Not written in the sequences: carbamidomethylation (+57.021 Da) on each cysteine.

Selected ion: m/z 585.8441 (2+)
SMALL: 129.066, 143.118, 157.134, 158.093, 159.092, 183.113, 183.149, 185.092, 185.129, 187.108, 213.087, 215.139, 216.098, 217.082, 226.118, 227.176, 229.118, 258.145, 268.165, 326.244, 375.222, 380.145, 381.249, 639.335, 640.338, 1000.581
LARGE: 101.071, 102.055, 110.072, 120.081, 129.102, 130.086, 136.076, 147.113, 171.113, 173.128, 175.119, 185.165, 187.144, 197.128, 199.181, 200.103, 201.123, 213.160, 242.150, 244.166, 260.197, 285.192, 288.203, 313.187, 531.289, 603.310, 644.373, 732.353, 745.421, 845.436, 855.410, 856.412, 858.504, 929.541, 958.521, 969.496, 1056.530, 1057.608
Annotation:
- y6, 745.421
- y2, 288.203
- y7, 858.504
- b3, 242.150
- b2, 171.113
- y1, 175.119
- y10, 1057.608
- y8, 929.541
- y5, 644.373
- b4, 313.187
- a4, 285.192
- y4, 531.289
- int GAA, 200.103
- imm. Q, 101.071
- a2, 143.118
- y9, 1000.581
- y1-NH3, 158.093
Possible peptides: {"LGAALTIQDLR": "confident, 99%"}
Chemical formula: C51H91N15O16
Calculated mass: 1169.6768 Da
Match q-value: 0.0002
Protein's organism: Mycobacterium tuberculosis
Precursor neutral mass: 1169.674 Da
Residues whose order the peaks leave open: Q8-D9

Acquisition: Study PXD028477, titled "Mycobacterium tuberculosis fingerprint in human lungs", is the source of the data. Species listed for the study: Homo sapiens and Mycobacterium tuberculosis H37Rv. Conditions of this sample: material: exhaled breath condensate; extract: total protein, trypsin digest. The digest was prepared with trypsin. Instrument: Q Exactive HF-X.